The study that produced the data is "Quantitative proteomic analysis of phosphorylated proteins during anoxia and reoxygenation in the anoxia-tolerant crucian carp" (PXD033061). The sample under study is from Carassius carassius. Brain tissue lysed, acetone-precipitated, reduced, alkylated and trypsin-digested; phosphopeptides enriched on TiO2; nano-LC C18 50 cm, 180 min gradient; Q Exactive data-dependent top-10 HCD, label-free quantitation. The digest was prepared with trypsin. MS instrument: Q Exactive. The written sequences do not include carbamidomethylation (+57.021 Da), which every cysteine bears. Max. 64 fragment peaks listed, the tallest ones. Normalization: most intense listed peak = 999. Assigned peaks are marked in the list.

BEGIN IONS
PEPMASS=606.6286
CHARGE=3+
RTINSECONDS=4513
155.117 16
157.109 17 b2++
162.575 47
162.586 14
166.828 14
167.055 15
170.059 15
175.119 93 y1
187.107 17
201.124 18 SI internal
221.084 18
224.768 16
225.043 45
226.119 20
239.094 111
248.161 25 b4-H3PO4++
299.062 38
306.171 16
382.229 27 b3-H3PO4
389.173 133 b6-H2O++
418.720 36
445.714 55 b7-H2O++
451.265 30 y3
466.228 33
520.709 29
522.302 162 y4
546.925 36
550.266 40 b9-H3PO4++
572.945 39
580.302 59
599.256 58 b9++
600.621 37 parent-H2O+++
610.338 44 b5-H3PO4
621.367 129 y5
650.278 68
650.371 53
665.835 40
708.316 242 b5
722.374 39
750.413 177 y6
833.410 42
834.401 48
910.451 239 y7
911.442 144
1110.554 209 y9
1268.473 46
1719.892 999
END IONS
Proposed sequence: RRS(ph)LDSICEVAYLR 99%
Formula: C73H125N24O26PS
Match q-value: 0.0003
Source protein: Sestrin-3-like (LOC113114157, A0A6P6QUB8)
Observed mass: 1816.864 Da
Order not fixed by the main ion series: S3-D5, S6-I7, Y12-L13